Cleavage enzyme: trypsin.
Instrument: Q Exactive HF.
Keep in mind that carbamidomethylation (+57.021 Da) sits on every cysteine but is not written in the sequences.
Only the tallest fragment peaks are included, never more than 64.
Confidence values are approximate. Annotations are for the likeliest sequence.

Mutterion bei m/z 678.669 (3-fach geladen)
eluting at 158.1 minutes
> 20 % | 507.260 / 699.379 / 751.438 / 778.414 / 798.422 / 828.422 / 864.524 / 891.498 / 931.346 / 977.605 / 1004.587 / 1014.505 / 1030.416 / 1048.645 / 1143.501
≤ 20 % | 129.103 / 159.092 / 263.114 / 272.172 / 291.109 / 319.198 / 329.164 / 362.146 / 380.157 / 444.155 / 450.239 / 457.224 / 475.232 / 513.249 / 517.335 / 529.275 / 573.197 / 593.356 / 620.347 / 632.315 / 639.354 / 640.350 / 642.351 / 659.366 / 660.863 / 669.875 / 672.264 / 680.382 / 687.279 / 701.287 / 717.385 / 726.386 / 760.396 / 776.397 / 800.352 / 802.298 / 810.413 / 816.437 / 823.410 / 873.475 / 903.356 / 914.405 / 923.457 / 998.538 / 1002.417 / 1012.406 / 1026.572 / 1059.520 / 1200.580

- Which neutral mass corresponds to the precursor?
  2032.985 Da, found by subtracting 1.00728 from the m/z and multiplying the difference by 3.

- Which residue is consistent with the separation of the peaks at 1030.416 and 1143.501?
  The step is 113.085; leucine or isoleucine (L/I) has residue mass 113.084 and matches it.

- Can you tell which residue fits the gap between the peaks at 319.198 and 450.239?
  Observed difference: 131.041. Matching residue: methionine (M). Residue mass: 131.040.

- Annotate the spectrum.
  y1-H2O (129.103); y3 (319.198); int. PACD (444.155); y4 (450.239); int. KPAC (457.224); y5 (507.260); int. PACDE (573.197); y6 (620.347); int. PACDEV (672.264); b6 (687.279); y8-H2O (760.396); y8 (778.414); b7 (802.298); y9 (891.498); a8 (903.356); b8 (931.346); a9 (1002.417); y10 (1004.587); b9-H2O (1012.406); b9 (1030.416); b10 (1143.501)

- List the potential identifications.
  1. DDKPACDEVIITGLGMATK [0.99]
Probably mixed in: GVWWEGLQEPR, charge 2, m/z 678.84; its peaks: y2 (272.172); y4 (529.275); y6 (699.379); y7 (828.422); y8 (1014.505); y9 (1200.580)